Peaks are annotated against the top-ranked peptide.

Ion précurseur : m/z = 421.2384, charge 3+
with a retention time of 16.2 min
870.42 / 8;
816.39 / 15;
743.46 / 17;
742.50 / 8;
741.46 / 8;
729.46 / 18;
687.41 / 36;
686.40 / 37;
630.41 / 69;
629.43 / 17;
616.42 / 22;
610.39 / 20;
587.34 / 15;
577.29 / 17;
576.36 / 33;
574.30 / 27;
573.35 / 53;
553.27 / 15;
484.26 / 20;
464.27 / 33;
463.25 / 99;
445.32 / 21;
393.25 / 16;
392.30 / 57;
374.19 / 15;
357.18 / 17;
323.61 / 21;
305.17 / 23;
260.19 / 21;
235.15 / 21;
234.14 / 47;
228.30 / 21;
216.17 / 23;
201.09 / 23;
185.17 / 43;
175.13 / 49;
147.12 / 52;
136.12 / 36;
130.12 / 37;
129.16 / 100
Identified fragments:
| m/z | ion |
|---|---|
| 147.12 | y1 |
| 234.14 | y2 |
| 305.17 | y3 |
| 392.30 | y4 |
| 463.25 | y5 |
| 576.36 | y6 |
| 228.30 | b2 |
| 357.18 | b3 |
| 573.35 | b5 |
| 686.40 | b6 |
| 870.42 | b8 |
| 129.16 | y1-H2O |
| 216.17 | y2-H2O |
| 374.19 | y4-H2O |
| 393.25 | y4+i |
| 464.27 | y5+i |
| 574.30 | b5+i |
| 577.29 | y6+i |
Likeliest peptide: VKETDILASASK (confident)
Monoisotopic mass: 1260.6925 Da; Precursor mass error: +0.7 ppm; Share of listed intensity explained: 55%; Bonds covered: 9 of 11; Organism: Mus musculus; Neutral mass: 1260.693 Da

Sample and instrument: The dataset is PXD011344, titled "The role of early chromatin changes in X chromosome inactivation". Organism: Mus musculus. Recorded for this sample: strain: TX1072 female embryonic stem cell line or derived clone; material: embryonic stem cell nuclear extract; extract: anti-FLAG immunoprecipitation, on-bead digest. Enzymatic digestion was performed using trypsin. Instrument = Orbitrap Fusion; fragmentation = HCD. Fragment tolerance: 0.5 m/z.